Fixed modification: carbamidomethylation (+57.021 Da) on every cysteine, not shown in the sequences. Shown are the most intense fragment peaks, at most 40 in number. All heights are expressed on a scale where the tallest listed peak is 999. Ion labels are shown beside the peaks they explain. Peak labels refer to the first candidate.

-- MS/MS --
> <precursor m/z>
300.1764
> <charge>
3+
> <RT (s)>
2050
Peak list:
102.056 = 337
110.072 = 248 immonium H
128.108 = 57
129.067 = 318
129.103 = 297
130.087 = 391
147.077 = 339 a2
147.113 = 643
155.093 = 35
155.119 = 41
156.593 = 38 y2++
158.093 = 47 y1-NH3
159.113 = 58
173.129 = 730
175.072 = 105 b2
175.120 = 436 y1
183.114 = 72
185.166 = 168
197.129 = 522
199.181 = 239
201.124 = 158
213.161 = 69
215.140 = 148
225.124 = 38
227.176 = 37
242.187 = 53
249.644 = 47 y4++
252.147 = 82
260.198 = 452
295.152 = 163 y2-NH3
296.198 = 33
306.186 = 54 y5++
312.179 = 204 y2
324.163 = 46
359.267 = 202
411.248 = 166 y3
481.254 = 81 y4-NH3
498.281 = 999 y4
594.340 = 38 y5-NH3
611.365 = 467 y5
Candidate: SSIISVHR
Confidence: near certain, 99%
Monoisotopic mass: 897.5032 Da | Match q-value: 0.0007 | Source protein: Uncharacterized protein (CAALFM_C200400CA, A0A1D8PG37) | Species: Candida albicans | Termini: one end was not made by the enzyme | Order not fixed by the main ion series: none

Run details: The sample was taken from Candida albicans. Protease for the digest: trypsin. Instrument: LTQ Orbitrap Elite, HCD.